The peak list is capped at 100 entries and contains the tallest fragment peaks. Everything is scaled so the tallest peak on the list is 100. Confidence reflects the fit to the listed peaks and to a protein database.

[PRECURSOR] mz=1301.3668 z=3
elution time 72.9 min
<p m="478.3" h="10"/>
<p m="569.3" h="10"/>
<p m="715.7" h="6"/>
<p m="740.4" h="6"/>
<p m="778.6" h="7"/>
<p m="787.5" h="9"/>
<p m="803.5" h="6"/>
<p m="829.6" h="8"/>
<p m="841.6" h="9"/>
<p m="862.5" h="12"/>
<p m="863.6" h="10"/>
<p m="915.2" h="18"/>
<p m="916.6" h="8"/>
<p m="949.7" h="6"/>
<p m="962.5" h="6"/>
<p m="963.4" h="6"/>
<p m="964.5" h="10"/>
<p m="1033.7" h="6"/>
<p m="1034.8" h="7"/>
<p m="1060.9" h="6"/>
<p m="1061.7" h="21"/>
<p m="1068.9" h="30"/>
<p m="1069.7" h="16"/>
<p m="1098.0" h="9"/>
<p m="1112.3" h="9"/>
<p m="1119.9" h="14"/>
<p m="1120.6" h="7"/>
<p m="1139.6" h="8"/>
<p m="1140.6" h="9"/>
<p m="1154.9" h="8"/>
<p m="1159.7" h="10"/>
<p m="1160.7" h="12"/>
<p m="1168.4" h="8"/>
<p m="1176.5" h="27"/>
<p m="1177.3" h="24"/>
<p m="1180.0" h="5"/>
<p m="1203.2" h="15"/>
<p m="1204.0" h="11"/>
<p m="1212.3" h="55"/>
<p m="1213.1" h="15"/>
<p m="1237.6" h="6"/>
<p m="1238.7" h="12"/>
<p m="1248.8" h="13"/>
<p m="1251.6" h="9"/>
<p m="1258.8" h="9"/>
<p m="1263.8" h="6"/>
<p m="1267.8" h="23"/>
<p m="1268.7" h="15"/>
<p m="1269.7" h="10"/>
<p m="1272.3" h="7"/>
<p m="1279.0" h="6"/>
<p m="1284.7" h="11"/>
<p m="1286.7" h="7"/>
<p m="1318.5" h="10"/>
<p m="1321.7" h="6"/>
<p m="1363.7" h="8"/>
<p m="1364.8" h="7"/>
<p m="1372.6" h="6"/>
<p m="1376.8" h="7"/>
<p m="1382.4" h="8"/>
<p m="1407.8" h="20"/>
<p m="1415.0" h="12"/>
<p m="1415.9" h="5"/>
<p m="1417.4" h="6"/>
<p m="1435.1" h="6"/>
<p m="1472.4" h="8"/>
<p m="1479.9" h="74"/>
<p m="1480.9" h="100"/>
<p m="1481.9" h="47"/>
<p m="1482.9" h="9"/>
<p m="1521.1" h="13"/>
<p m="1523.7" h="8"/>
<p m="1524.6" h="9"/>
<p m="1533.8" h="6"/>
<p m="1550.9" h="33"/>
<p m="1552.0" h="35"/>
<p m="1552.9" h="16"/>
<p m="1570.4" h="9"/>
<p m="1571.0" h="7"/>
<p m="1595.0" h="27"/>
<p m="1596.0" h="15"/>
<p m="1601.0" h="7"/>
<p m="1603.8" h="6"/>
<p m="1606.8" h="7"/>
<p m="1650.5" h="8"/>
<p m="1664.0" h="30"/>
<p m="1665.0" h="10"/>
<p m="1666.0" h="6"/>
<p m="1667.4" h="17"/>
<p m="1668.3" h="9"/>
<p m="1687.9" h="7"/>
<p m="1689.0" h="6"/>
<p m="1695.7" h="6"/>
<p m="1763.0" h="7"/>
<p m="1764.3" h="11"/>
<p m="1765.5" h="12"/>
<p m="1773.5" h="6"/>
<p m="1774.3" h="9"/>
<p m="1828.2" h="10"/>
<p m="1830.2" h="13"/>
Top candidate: no reliable match

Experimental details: The biological source of the sample is Cutibacterium granulosum DSM 20700. Proteins were subjected to digestion with trypsin. For these measurements the instrument was Orbitrap Fusion Lumos and fragmentation was done by CID. Fragment tolerance: 0.5 m/z.